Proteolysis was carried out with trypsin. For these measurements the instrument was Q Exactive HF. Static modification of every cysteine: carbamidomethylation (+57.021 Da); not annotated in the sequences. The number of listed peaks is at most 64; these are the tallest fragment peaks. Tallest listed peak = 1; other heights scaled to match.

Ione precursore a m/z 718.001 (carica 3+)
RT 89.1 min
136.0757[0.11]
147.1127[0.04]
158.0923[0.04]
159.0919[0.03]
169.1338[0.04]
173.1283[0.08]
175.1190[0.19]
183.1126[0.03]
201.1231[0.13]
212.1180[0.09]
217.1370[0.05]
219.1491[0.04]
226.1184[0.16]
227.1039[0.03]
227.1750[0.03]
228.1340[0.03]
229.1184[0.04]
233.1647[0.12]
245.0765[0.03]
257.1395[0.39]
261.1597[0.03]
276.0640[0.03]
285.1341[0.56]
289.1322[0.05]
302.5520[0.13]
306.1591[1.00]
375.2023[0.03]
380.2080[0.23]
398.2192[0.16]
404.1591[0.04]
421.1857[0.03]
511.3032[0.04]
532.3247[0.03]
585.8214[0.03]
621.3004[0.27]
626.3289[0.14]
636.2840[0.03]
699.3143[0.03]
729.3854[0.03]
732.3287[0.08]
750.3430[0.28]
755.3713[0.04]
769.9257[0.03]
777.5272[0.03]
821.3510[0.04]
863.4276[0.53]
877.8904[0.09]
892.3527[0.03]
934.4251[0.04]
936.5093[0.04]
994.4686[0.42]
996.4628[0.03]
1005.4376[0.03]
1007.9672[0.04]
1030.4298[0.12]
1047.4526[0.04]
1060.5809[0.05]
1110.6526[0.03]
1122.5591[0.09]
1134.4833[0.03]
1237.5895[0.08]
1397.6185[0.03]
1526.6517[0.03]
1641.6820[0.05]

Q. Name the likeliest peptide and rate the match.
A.
  HFILDECDKMLESLDMR - near certain

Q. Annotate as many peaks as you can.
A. 306.1591 is y2+, 285.1341 is b2+, 863.4276 is y7+, 994.4686 is y8+, 257.1395 is a2+, 750.3430 is y6+, 621.3004 is y5+, 380.2080 is b3-H2O+, 175.1190 is y1+, 398.2192 is b3+, 626.3289 is b5+, 201.1231 is internal SL, 1030.4298 is b8+, 233.1647 is internal FI-CO, 1122.5591 is y9+, 877.8904 is y14++, 1237.5895 is y10+, 732.3287 is y6-H2O+, 173.1283 is internal SL-CO, 1641.6820 is y13+, 289.1322 is y2-NH3+, 511.3032 is b4+, 755.3713 is b6+, 821.3510 is y13++, 1007.9672 is y16++, 934.4251 is y15++, 229.1184 is internal LD, 158.0923 is y1-NH3+, 404.1591 is y3-NH3+, 227.1750 is internal IL, 245.0765 is internal DE, 261.1597 is internal FI, 1397.6185 is y11+, 636.2840 is b10-H2O++, 1526.6517 is y12+, 421.1857 is y3+, 183.1126 is internal SL-H2O, 276.0640 is internal CD, 699.3143 is y11++

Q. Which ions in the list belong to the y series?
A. y1, y2, y3, y5, y6, y7, y8, y9, y10, y11, y12, y13, y14, y15 and y16.

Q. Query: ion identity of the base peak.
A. The peak at m/z 306.1591 is assigned to y2+, which represents the last 2 residues (MR), charge 1+.